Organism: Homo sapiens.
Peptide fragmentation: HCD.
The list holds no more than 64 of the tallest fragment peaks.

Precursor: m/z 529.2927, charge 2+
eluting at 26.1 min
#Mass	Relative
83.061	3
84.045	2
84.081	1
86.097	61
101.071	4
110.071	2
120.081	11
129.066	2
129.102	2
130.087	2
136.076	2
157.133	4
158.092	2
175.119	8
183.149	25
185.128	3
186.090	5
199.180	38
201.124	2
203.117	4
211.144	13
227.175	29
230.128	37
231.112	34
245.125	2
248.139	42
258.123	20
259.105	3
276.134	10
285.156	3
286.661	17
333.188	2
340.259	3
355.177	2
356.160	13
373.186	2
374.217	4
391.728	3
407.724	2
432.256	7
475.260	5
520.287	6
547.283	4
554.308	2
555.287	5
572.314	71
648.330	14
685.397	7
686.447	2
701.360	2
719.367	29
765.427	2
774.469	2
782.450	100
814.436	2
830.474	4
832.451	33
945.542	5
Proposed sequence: QFPLPTAQR
Estimated probability: 0.99
Other possibilities: none in contention
Mods: none | Precursor mass error: -0.7 ppm | Share of listed intensity explained: 61% | Backbone bonds with an ion: 6 of 8 | Observed mass: 1056.571 Da | Order not shown by the fragments: Q1-F2, A7-Q8
Interpreted peaks: 175.119 y(1) +R; 374.217 y(3) +AQ; 475.260 y(4) +T; 572.314 y(5) +P; 286.661 y(5)²⁺; 685.397 y(6) +L; 782.450 y(7) +P; 391.728 y(7)²⁺; 276.134 b(2) +QF; 373.186 b(3) +P; 158.092 y(1)-NH3; 554.308 y(5)-H2O; 555.287 y(5)-NH3; 765.427 y(7)-NH3; 258.123 b(2)-H2O; 259.105 b(2)-NH3; 355.177 b(3)-H2O; 356.160 b(3)-NH3; 101.071 a(1); 248.139 a(2); 520.287 precursor-H2O²⁺; 183.149 int(PL-CO); 211.144 int(PL); 84.045 imm Q-NH3; 86.097 imm L/I; 120.081 imm F
Likely interfering peptide: ILIATDVASR [z=2] - 227.175 b(2); 333.188 y(3); 340.259 b(3); 432.256 y(4); 547.283 y(5); 648.330 y(6); 719.367 y(7); 832.451 y(8)